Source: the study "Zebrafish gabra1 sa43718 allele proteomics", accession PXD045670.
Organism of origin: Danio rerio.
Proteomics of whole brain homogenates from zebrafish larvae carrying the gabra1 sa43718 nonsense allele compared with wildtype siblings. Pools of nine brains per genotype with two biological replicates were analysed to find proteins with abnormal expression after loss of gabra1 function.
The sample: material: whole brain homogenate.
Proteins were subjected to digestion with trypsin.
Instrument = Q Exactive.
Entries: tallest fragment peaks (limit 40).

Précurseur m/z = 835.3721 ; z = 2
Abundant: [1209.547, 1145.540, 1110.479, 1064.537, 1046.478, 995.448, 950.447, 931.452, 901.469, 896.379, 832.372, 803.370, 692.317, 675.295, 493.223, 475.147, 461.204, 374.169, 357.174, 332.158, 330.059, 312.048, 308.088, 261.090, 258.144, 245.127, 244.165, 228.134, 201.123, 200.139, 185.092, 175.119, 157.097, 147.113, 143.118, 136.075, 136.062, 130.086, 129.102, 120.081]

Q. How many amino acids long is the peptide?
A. Number of residues: 16.

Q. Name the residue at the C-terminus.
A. K, lysine.

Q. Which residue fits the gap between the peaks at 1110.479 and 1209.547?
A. That is a gap of 99.068, so it matches valine (V) (residue mass 99.068).

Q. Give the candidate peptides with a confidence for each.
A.
* SPFEVDVGM(ox)AQGDSSK, 99%

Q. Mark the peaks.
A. Imm-F (120.081) | y1-H2O (129.102) | y1-NH3 (130.086) | y1 (147.113) | a2 (157.097) | b2 (185.092) | b3 (332.158) | PFE internal (374.169) | b4 (461.204) | y5 (493.223) | b6 (675.295) | y7 (692.317) | precursor-CH4SO²⁺ (803.370) | y9 (896.379) | y10-CH4SO (931.452) | y10 (995.448) | y11-CH4SO (1046.478) | y11 (1110.479) | y12-CH4SO (1145.540) | y12 (1209.547)

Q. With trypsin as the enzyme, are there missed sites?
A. Missed sites: 0.

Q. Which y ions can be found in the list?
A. y1, y5, y7, y9, y10, y11 and y12.

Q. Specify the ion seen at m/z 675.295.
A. The m/z 675.295 peak is b6, meaning the first 6 residues (SPFEVD), charge 1+.